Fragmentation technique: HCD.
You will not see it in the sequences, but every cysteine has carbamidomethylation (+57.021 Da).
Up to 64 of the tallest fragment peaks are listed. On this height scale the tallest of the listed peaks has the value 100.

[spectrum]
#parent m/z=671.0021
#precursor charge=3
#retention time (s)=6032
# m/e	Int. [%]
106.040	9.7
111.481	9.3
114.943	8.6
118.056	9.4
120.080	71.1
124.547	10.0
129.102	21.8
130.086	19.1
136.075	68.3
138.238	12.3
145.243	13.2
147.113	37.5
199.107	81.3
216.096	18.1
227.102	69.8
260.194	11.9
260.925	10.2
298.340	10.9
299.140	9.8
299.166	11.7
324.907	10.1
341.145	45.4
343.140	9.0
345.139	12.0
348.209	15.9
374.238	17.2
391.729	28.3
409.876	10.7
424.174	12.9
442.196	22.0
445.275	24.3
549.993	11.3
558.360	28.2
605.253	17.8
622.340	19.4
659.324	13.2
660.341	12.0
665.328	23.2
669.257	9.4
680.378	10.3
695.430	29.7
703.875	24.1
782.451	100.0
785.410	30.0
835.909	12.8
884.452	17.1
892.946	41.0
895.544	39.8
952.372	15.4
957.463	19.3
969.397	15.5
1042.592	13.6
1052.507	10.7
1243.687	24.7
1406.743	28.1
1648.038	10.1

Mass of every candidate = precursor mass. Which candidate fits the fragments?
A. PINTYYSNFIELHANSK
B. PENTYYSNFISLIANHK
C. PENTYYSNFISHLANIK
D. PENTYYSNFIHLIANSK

Candidate C, PENTYYSNFISHLANIK. Matching b and y ions: 2 for A, 19 for B, 23 for C and 17 for D.

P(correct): 99%
Assigned peaks:
immonium F	120.08
y1-H2O	129.10
y1-NH3	130.09
immonium Y	136.08
y1	147.11
a2	199.11
NT internal	216.10
b2	227.10
y2	260.19
b3	341.15
ENT internal	345.14
y6++	348.21
y3	374.24
y7++	391.73
b4	442.20
y4	445.28
y5	558.36
b5	605.25
y11++	622.34
parent-NH3+++	665.33
y6	695.43
y12++	703.88
y7	782.45
y13++	785.41
y15-NH3++	884.45
y15++	892.95
y8	895.54
b8-NH3	952.37
y16++	957.46
b8	969.40
y9	1042.59
y11	1243.69
y12	1406.74